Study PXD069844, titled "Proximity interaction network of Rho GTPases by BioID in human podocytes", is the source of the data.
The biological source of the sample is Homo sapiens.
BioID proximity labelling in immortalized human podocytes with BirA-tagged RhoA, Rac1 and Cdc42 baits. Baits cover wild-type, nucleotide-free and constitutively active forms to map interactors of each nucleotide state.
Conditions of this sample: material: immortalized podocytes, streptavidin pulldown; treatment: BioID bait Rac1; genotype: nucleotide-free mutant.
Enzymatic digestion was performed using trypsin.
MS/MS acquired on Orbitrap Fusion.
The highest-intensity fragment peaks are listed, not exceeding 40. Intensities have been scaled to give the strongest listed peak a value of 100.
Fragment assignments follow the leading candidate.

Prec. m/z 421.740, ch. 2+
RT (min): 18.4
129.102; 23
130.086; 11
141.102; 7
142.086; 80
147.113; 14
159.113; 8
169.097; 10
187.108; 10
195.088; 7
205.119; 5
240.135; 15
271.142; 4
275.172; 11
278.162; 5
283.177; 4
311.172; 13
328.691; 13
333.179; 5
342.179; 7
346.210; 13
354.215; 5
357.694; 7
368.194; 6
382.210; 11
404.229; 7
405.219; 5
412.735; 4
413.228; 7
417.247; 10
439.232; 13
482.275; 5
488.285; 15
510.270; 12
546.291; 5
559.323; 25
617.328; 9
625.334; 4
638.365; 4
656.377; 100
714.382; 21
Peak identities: 129.102 [y1-H2O+], 130.086 [y1-NH3+], 141.102 [int PA-CO], 147.113 [y1+], 159.113 [a1+], 169.097 [int PA], 240.135 [b5-H2O++], 271.142 [int AAAG], 275.172 [y3+], 311.172 [int PAAA], 328.691 [y8++], 346.210 [y4+], 382.210 [int PAAAA], 412.735 [precursor-H2O++], 413.228 [precursor-NH3++], 417.247 [y5+], 439.232 [int PAAAAG], 488.285 [y6+], 559.323 [y7+], 625.334 [b7+], 656.377 [y8+]
ID: K[Carboxymethyl]PAAAAGAK (likely)